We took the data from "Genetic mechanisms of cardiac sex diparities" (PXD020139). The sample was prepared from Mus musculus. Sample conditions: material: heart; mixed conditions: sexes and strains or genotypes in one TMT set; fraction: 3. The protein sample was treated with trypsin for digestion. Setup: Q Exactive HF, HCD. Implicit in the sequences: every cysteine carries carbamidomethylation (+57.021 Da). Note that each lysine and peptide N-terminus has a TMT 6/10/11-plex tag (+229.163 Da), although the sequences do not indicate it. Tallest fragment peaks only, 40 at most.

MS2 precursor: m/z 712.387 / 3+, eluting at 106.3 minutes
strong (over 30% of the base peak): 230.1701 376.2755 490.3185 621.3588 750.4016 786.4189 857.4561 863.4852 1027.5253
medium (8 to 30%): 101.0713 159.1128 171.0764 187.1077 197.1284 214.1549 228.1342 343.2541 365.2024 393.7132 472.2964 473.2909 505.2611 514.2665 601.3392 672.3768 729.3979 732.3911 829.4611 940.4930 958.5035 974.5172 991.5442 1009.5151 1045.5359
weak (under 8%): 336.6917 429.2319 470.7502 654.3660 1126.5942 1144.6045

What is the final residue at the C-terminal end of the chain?
Lysine [K].

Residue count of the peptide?
A total of 16 residues.

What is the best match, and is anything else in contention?
LEEAGGATSVQIEMNK
Chance of being right: 99%
Other contenders: nothing close

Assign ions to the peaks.
101.07 -> Imm-Q; 159.11 -> internal SV-CO; 187.11 -> internal SV; 228.13 -> internal VQ; 230.17 -> cleaved tag; 343.25 -> b1; 376.28 -> y1; 472.30 -> b2; 473.29 -> y2-NH3; 490.32 -> y2; 601.34 -> b3; 621.36 -> y3; 654.37 -> b4-H2O; 672.38 -> b4; 729.40 -> b5; 732.39 -> y12++; 750.40 -> y4; 786.42 -> b6; 829.46 -> a7; 857.46 -> b7; 863.49 -> y5; 940.49 -> b8-H2O; 958.50 -> b8; 974.52 -> y6-NH3; 991.54 -> y6; 1027.53 -> b9-H2O; 1045.54 -> b9; 1126.59 -> b10-H2O; 1144.60 -> b10

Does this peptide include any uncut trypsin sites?
It has none.

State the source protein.
Myosin-6 (Myh6, Q02566), residues 1152 to 1167; the same sequence is also encoded elsewhere (other genes: 1).

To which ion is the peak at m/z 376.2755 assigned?
m/z 376.2755 represents y1, namely the last residue (K), charge 1+.